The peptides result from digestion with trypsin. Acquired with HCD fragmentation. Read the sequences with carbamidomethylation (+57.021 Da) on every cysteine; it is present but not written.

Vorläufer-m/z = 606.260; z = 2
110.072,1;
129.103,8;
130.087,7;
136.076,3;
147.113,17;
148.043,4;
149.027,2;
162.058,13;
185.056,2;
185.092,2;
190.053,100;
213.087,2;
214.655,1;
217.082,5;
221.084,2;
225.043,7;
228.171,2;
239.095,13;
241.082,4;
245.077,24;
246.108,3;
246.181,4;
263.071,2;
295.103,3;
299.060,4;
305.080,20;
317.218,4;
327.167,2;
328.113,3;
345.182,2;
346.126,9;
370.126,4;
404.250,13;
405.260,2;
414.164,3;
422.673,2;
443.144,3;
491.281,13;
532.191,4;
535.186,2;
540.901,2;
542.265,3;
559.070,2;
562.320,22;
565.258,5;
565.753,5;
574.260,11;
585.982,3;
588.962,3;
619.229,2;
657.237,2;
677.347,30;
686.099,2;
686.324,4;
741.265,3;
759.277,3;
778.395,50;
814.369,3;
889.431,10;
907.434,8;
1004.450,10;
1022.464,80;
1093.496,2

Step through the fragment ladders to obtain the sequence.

The 2+ precursor at m/z 606.260 corresponds to a neutral mass of 1210.505 Da.

y-ion series, C-terminus onward, starting at 19.018 (water plus a proton):
y1 147.113: +128.095 = K
y2 246.181: +99.068 = V
y3 317.218: +71.037 = A
y4 404.250: +87.032 = S
y5 491.281: +87.031 = S
y6 562.320: +71.039 = A
y7 677.347: +115.027 = D
y8 778.395: +101.048 = T
y9 907.434: +129.039 = E
y10 1022.464: +115.030 = D
Going from the last y ion to the whole peptide (MH+): 189.05 = M(+15.99) with the terminal +42.01

The b series is read from the N-terminus and starts from a proton (1.007):
b1 190.053: +189.046 = M(+15.99) with the terminal +42.01
b2 305.080: +115.027 = D

Record: peptide [Acetyl]-M[Oxidation]DETDASSAVK, matched; mass 1210.502 Da, calculated.

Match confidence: near certain
Fragment ions: 129.103: y1-H2O | 130.087: y1-NH3 | 147.113: y1 | 162.058: a1 | 190.053: b1 | 217.082: internal-TD | 228.171: y2-H2O | 241.082: b2-CH4SO | 245.077: internal-DE | 246.108: internal-ASS | 246.181: y2 | 305.080: b2 | 317.218: y3 | 328.113: internal-DET-H2O | 346.126: internal-DET | 370.126: b3-CH4SO | 404.250: y4 | 491.281: y5 | 562.320: y6 | 574.260: precursor-CH4SO(2+) | 657.237: b6-CH4SO | 677.347: y7 | 778.395: y8 | 889.431: y9-H2O | 907.434: y9 | 1004.450: y10-H2O | 1022.464: y10